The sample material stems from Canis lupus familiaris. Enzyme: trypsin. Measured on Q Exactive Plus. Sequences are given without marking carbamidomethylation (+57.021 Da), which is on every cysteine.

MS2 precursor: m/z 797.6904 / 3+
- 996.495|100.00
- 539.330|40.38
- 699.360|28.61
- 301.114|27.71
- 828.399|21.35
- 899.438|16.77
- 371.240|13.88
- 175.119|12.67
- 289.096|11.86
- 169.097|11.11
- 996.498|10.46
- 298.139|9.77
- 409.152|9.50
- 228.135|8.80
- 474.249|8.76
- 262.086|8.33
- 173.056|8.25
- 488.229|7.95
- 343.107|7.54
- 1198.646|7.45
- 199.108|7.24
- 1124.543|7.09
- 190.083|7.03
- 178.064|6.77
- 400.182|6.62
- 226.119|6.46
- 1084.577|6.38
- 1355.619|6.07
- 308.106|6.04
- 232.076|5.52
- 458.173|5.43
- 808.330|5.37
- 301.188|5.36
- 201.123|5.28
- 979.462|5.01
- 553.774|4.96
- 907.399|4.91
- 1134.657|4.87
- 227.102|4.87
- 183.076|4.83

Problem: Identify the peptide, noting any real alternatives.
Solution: DGQVTCFVEACQPAECPAPVR (prob. 0.99)

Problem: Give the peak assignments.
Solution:
- 175.12: y1 +R
- 371.24: y3 +PV
- 539.33: y5 +PA
- 699.36: y6 +C
- 828.40: y7 +E
- 899.44: y8 +A
- 996.50: y9 +P
- 1124.54: y10 +Q
- 1355.62: y12 +AC
- 173.06: b2 +DG
- 301.11: b3 +Q
- 400.18: b4 +V
- 808.33: b7 +TCF
- 907.40: b8 +V
- 979.46: y9-NH3
- 553.77: y10-H2O++
- 169.10: internal PA
- 201.12: internal VT
- 226.12: internal QP
- 228.14: internal QV
- 232.08: internal AC
- 262.09: internal TC
- 289.10: internal CQ
- 298.14: internal PAE
- 308.11: internal CF
- 409.15: internal TCF
- 458.17: internal PAEC

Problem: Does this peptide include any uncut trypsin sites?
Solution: No.

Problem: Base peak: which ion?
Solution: Ion: y9. m/z: 996.495. Corresponds to the last 9 residues (PAECPAPVR), charge 1+.

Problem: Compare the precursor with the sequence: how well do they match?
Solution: Expected m/z 797.6891; deviation +1.7 ppm.